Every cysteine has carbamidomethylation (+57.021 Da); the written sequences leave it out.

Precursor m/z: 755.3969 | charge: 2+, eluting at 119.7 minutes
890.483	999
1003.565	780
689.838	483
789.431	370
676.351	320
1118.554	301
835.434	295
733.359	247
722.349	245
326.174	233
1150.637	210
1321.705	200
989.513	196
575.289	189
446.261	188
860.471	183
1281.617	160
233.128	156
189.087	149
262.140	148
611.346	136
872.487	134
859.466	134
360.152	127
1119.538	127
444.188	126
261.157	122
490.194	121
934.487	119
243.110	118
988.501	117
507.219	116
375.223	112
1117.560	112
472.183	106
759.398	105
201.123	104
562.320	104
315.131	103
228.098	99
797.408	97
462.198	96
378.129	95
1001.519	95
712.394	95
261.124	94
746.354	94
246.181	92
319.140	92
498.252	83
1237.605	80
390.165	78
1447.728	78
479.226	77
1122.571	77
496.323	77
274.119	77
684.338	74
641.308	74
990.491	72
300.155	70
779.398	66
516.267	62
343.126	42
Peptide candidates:
1. STGNFLTLTQ[Deamidated]AIDK: 99%
Molecular formula: C66H108N16O24 | Mass error: +4.6 ppm | Protein's organism: Homo sapiens | Observed mass: 1508.779 Da
Fragment assignments:
262.140	y2
375.223	y3
446.261	y4
676.351	y6
789.431	y7
890.483	y8
1003.565	y9
1150.637	y10
1321.705	y12
189.087	b2
360.152	b4
507.219	b5
228.098	b3-H2O
343.126	b4-NH3
490.194	b5-NH3
1117.560	b11-H2O
479.226	a5
300.155	int. AID
319.140	int. GNF

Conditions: The specimen is from Homo sapiens. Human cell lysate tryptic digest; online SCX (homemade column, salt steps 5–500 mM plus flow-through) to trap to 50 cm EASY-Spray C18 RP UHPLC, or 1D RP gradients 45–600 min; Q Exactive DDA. Sample conditions: run type: fraction series; material: cell lysate tryptic digest; method: 2D SCX-RP UHPLC-MS/MS, long gradients; fraction: SCX 10 mM salt step. Peptides were produced with trypsin as the protease. Fragmentation method: HCD.